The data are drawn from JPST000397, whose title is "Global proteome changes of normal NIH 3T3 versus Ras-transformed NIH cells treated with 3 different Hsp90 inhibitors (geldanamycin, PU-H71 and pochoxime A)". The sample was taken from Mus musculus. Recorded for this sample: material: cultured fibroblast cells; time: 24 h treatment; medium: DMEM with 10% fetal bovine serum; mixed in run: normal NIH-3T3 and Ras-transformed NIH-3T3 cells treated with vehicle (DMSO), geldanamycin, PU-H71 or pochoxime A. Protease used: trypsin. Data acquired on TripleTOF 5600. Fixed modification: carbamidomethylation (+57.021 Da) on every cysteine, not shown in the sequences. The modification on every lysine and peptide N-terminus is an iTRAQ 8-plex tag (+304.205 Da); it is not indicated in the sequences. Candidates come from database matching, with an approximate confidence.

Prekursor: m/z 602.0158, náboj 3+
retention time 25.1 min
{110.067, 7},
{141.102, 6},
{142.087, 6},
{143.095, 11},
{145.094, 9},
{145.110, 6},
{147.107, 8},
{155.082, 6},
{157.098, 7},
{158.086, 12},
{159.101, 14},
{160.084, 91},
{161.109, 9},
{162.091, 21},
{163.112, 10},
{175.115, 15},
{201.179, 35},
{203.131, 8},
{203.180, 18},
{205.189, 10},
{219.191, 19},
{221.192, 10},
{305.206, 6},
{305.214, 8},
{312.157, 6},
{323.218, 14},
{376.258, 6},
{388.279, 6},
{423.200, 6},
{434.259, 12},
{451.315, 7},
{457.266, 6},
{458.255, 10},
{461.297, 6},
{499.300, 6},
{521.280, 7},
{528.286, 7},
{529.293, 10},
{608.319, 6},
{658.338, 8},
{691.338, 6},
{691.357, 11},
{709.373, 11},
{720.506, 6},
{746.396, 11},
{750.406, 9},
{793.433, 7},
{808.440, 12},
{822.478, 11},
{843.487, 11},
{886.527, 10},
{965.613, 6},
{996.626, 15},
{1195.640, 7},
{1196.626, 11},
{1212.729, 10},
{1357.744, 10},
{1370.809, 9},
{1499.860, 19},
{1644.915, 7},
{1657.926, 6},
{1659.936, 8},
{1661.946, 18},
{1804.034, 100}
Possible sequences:
  ESSTVFELKR (prob. 0.90)
Molecular formula: C66[13C]14H134N20[15N]2O24
Calculated mass: 1803.0352 Da
Mass error: -5.3 ppm
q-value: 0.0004
Species: Mus musculus
Measured neutral mass: 1803.026 Da
Stretches of unproven order: F6-E7, L8-K9
What each peak is: y1 175.115; y5 996.626; b1 434.259; b5 808.440; b4 709.373; b4-H2O 691.357; y9 1370.809; cleaved tag 305.214; b2 521.280; b3 608.319; y3 720.506